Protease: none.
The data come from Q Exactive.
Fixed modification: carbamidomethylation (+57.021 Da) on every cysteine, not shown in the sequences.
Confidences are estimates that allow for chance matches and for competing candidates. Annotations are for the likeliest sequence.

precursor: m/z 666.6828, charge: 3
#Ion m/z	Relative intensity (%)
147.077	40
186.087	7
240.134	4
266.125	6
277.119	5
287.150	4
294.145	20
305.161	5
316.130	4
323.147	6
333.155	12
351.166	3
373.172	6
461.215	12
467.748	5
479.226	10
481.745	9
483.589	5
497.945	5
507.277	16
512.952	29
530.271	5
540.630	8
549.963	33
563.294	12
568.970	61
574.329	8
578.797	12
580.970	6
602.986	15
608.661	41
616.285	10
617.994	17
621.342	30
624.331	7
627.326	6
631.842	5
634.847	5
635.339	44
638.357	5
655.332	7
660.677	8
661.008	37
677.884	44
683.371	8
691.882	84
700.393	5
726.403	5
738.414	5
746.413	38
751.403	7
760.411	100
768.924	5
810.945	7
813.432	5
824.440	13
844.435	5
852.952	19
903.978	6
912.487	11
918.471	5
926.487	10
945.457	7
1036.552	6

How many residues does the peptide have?
Peptide length = 16 residues.

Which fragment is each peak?
147.08 -> y1; 186.09 -> QG internal; 240.13 -> b2-H2O; 266.13 -> HQ internal; 277.12 -> y2-NH3; 294.15 -> y2; 323.15 -> HQG internal; 333.16 -> y3-H2O; 351.17 -> y3; 373.17 -> b3; 461.22 -> y4-H2O; 479.23 -> y4; 481.75 -> b7(2+); 530.27 -> b8(2+); 578.80 -> b9(2+); 580.97 -> y14(3+); 616.29 -> y5; 635.34 -> b10(2+); 660.68 -> p-H2O(3+); 661.01 -> p-NH3(3+); 683.37 -> b11-NH3(2+); 691.88 -> b11(2+); 751.40 -> b12-H2O(2+); 760.41 -> b12(2+); 813.43 -> y13(2+); 824.44 -> b13(2+); 844.44 -> b14-NH3(2+); 852.95 -> b14(2+); 926.49 -> b15(2+); 945.46 -> b7-NH3; 1036.55 -> y9

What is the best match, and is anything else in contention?
KEDRRYNPPIIHQGFQ
Estimated confidence: 99%